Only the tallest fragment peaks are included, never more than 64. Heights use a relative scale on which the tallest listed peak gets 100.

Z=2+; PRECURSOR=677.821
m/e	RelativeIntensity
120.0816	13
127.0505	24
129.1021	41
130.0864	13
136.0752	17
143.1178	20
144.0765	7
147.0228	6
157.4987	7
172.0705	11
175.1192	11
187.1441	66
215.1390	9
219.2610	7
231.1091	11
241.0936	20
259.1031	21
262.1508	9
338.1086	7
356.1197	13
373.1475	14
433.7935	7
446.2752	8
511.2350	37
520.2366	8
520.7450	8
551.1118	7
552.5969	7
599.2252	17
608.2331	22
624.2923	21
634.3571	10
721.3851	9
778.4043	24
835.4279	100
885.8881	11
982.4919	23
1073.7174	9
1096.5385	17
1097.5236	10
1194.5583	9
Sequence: (cam)-NSNFGGSTSAISR
Match confidence: 0.85
Close rivals: none of these (prob. 0.15)
Modifications: carbamidomethylation on the N-terminus; Elemental formula: C54H87N19O22; Explained intensity: 45%; Backbone bonds with an ion: 10 of 12; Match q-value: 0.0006; Source protein: TonB-linked outer membrane protein, SusC/RagA family (SAMN05444388_103393, A0A1M5LAZ5); Residues: 156-168; Observed mass: 1353.627 Da; Order taken from the database: T8-S9, A10-I11
Labelled peaks: y1 = 175.1192; y2 = 262.1508; y4 = 446.2752; y6 = 634.3571; y7 = 721.3851; y8 = 778.4043; y9 = 835.4279; y10 = 982.4919; y11 = 1096.5385; b1 = 172.0705; b2 = 259.1031; b3 = 373.1475; b2-18 = 241.0936; b3-17 = 356.1197; a1 = 144.0765; a2 = 231.1091; F immonium = 120.0816

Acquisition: Organism: Flavobacterium johnsoniae. Conditions of this sample: strain: CJ1827 (streptomycin-resistant derivative of ATCC 17061); material: cell lysate; medium: Casitone Yeast Extract (CYE); extract: anti-GFP co-immunoprecipitation after DSSO cross-linking. Enzymatic digestion was performed using trypsin. Source instrument: Q Exactive Plus. Peaks come from MaxQuant's processed lists, in which most multiply charged fragments are given as 1+.